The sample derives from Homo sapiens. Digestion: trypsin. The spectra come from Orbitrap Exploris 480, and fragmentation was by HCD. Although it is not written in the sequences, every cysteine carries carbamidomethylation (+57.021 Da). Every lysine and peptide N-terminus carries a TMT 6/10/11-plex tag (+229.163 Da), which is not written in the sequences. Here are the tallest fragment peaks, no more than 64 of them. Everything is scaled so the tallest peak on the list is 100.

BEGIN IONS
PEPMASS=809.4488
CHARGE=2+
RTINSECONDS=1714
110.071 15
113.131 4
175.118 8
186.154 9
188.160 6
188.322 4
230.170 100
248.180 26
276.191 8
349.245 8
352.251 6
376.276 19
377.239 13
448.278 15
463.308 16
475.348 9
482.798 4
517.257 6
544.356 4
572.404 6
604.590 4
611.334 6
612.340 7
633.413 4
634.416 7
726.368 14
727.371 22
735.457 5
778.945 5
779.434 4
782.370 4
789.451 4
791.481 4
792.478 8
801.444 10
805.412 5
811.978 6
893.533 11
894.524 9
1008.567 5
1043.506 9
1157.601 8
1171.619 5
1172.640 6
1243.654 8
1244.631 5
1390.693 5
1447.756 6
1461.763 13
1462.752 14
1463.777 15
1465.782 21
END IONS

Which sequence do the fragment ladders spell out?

Precursor m/z 809.4488, charge 2+, neutral mass 1616.883 Da.

y ladder from the C-terminus, baseline water + proton = 19.018:
y1 376.276: +357.258 = K(+229.16)
y2 463.308: +87.032 = S
y4 633.413: +170.105 = maybe A + V, or G + L/I; order not shown
y6 791.481: +158.068 = maybe A + S, or G + T; order not shown
From the last y ion up to MH+: 826.41 = a gap, not read here

b fragments, read from the N-terminus, starting with one proton (1.007):
b1 377.239: +376.232 = F with the terminal +229.16
b2 448.278: +71.039 = A
b3 611.334: +163.056 = Y
b4 726.368: +115.034 = D

Given the precursor mass, the b ion at 726.368 and the y ion at 791.481 break bonds that are 101.05 apart: T

These steps get as far as FAYDT<gap 158.068><gap 170.105>SK, leaving the gaps open.

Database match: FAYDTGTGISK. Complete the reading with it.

Gap 158.068 -> GT (158.069)
Gap 170.105 -> GI (170.106)
Total: 1616.882 Da calculated, 1616.883 Da from the precursor.

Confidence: 0.99
Peaks accounted for: 230.170 = whole tag, 376.276 = y1, 463.308 = y2, 448.278 = b2, 726.368 = b4, 377.239 = b1, 349.245 = a1, 611.334 = b3, 791.481 = y6, 633.413 = y4